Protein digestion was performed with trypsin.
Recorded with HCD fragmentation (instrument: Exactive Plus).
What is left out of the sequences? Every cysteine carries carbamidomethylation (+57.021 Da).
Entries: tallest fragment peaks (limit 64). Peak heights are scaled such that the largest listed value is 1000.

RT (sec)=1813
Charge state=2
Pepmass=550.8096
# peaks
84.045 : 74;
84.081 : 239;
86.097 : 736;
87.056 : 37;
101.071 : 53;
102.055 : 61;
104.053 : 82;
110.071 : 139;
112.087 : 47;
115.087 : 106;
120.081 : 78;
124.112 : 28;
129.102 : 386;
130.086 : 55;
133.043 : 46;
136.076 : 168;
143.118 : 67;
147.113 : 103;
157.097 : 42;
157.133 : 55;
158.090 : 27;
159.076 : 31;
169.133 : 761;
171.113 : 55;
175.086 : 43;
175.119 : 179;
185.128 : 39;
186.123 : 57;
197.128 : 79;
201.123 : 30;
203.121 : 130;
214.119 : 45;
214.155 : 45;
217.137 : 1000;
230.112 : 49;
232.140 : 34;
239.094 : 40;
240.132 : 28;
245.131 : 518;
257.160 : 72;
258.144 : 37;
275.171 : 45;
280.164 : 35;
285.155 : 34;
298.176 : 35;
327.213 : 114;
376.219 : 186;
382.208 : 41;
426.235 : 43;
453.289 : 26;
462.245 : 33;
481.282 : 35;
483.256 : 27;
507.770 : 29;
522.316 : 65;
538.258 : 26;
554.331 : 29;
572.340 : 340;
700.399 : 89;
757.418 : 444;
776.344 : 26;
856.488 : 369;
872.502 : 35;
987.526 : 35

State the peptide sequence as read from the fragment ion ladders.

Precursor m/z = 550.8096, charge = 2+, neutral mass = 1099.605 Da.

y ions: C-terminus first, starting mass water plus a proton (19.018):
y1 147.113: +128.095 = K
y2 275.171: +128.058 = Q
y3 376.219: +101.048 = T
y5 572.340: +196.121 = a gap, perhaps P + V
y? 700.399: +128.059 = a gap, perhaps Q, or A + G
y? 757.418: +57.019 = G
y? 856.488: +99.070 = V
y? 987.526: +131.038 = M
From: last y ion; to: whole peptide (MH+); difference: 113.09 = L/I

These steps get as far as LMVG[128.059][196.121]TQK, leaving the gaps open. L stands for leucine or isoleucine, which have the same mass.

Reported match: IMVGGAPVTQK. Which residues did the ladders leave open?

GA weighs 128.059, for the gap of 128.059.
PV weighs 196.121, for the gap of 196.121.
Its calculated mass is 1099.606 Da, and the precursor gives 1099.605.

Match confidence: confident
Identified fragments:
imm. Q-NH3: 84.045
imm. K-NH3: 84.081
imm. L/I: 86.097
imm. Q: 101.071
imm. M: 104.053
y1-H2O: 129.102
y1-NH3: 130.086
y1: 147.113
internal VG: 157.097
internal PV-CO: 169.133
internal PV: 197.128
internal VT: 201.123
internal VGG: 214.119
a2: 217.137
internal TQ: 230.112
b2: 245.131
y2-H2O: 257.160
y2-NH3: 258.144
y2: 275.171
internal PVT-H2O: 280.164
internal VGGA: 285.155
internal PVT: 298.176
y3: 376.219
internal PVTQ: 426.235
y5-H2O: 554.331
y5: 572.340
y7: 700.399
y8: 757.418
y9: 856.488
y10: 987.526